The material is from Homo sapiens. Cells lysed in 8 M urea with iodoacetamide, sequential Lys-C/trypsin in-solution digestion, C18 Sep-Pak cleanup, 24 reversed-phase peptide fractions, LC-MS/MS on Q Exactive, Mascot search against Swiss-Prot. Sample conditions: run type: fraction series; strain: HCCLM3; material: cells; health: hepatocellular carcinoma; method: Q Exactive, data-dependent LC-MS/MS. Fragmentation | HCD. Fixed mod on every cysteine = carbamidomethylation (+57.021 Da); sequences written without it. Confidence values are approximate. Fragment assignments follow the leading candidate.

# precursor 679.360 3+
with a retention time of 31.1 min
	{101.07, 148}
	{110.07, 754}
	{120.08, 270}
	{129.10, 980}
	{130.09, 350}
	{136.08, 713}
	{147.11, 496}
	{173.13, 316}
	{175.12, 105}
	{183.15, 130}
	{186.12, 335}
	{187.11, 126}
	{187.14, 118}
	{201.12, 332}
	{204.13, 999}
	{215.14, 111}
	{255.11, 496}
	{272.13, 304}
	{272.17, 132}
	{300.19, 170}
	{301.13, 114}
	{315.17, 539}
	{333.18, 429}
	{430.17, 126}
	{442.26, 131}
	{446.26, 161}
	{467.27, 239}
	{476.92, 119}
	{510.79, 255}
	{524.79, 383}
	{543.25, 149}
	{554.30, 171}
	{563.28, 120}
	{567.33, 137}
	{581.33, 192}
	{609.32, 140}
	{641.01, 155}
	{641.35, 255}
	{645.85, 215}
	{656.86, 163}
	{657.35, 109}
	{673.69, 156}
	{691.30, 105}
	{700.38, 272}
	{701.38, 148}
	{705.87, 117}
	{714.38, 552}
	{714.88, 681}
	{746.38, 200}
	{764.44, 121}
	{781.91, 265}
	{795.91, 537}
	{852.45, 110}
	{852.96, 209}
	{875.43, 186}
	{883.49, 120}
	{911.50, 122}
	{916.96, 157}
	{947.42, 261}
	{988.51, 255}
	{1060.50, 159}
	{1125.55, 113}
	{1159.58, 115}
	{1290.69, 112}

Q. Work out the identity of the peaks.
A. y1 +K 147.11, y2 +G 204.13, y3 +E 333.18, y4 +I 446.26, y5 +Y 609.32, y6 +H 746.38, y7 +E 875.43, y8 +L 988.51, y9 +H 1125.55, y9++ 563.28, y16+++ 641.01, b2 +DR 272.13, b5 +PGK 554.30, b7 +PL 764.44, b8 +F 911.50, b9++ +H 524.79, b10++ +L 581.33, b11 +E 1290.69, b11++ 645.85, b12++ +H 714.38, b13++ +Y 795.91, b14++ +I 852.45, b15++ +E 916.96, y1-H2O 129.10, y1-NH3 130.09, y2-H2O 186.12, y2-NH3 187.11, y3-H2O 315.17, b2-NH3 255.11, b12-NH3++ 705.87, p-NH3+++ 673.69, int HY 301.13, int EHY 430.17, int LEHY 543.25, imm(H) 110.07, imm(F) 120.08, imm(Y) 136.08, y16+++ M+1 641.35, b12++ M+1 714.88

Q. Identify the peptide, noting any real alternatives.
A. DRPGKPLFHLEHYIEGK
How sure: secure, 99%